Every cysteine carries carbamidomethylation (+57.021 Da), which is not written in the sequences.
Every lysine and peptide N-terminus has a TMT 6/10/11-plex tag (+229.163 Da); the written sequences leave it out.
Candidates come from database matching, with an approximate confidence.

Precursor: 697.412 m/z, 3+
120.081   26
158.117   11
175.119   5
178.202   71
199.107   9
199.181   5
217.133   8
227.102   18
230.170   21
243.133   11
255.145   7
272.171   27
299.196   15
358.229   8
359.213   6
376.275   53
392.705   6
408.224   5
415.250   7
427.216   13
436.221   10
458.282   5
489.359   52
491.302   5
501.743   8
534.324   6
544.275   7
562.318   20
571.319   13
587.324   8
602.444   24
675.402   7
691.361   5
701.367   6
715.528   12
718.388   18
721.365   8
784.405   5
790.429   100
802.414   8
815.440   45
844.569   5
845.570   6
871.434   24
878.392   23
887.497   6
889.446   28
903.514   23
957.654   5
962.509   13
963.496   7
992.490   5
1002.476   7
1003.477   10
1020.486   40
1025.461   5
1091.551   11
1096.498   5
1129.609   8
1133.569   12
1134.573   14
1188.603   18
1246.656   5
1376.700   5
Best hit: EVENTSMILELIIK
Confidence: very high
Lower-ranked matches: -
Molecular formula: C88[13C]8H166N18[15N]2O28S
Calculated mass: 2089.2110 Da
Intensity explained: 35%
Cleavages seen: 13 of 13
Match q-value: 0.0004
Protein's organism: Mus musculus
Residues whose order the peaks leave open: none
Interpreted peaks:
120.081   26 n/a
158.117   11 n/a
175.119   5 n/a
178.202   71 n/a
199.107   9 n/a
199.181   5 n/a
217.133   8 n/a
227.102   18 n/a
230.170   21 whole tag
243.133   11 n/a
255.145   7 n/a
272.171   27 n/a
299.196   15 n/a
358.229   8 n/a
359.213   6 b1+
376.275   53 y1+
392.705   6 n/a
408.224   5 n/a
415.250   7 n/a
427.216   13 n/a
436.221   10 n/a
458.282   5 b2+
489.359   52 y2+
491.302   5 n/a
501.743   8 n/a
534.324   6 n/a
544.275   7 n/a
562.318   20 n/a
571.319   13 n/a
587.324   8 b3+
602.444   24 y3+
675.402   7 n/a
691.361   5 n/a
701.367   6 b4+
715.528   12 y4+
718.388   18 n/a
721.365   8 n/a
784.405   5 b5-H2O+
790.429   100 n/a
802.414   8 b5+
815.440   45 n/a
844.569   5 y5+
845.570   6 n/a
871.434   24 b6-H2O+
878.392   23 n/a
887.497   6 n/a
889.446   28 b6+
903.514   23 n/a
957.654   5 y6+
962.509   13 n/a
963.496   7 n/a
992.490   5 a7+
1002.476   7 b7-H2O+
1003.477   10 n/a
1020.486   40 b7+
1025.461   5 n/a
1091.551   11 n/a
1096.498   5 n/a
1129.609   8 n/a
1133.569   12 b8+
1134.573   14 b8+ M+1
1188.603   18 n/a
1246.656   5 b9+
1376.700   5 n/a
Likely also present: QGFIDLPEFPFGLEPR (3+), giving y1+ 175.119, y2+ 272.171, b2+ 415.250, b3+ 562.318, y5+ 571.319, b4+ 675.402, y6+ 718.388, b5+ 790.429, y7+ 815.440, b6+ 903.514, y8+ 962.509, y9+ 1091.551, b8+ 1129.609, y10+ 1188.603

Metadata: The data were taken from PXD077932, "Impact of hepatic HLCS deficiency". The sample was obtained from Mus musculus. Proteins were subjected to digestion with trypsin. The measurements used Orbitrap Fusion Lumos as the mass spectrometer and HCD for fragmentation.